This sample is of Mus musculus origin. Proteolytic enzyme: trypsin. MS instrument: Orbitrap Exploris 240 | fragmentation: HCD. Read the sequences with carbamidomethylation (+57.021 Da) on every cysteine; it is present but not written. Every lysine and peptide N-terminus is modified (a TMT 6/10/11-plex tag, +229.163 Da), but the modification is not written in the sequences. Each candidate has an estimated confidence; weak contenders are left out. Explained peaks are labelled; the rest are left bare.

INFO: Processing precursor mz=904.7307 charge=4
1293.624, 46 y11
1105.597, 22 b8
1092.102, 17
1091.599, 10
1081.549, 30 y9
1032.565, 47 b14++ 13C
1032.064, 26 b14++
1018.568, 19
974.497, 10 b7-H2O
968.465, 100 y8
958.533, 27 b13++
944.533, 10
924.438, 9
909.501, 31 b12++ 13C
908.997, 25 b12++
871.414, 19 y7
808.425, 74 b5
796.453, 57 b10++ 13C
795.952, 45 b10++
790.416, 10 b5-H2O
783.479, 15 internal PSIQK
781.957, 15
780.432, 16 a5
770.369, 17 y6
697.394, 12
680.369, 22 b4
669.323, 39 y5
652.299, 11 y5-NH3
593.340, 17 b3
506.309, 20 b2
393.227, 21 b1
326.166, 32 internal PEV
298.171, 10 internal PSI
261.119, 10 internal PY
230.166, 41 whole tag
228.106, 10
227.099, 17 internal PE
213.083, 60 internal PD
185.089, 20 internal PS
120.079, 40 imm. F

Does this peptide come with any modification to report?
No, none.

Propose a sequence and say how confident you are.
* YLSSQPSIQKPEVFFLPDLPTTPYFSR 99%

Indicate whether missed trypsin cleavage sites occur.
There are none.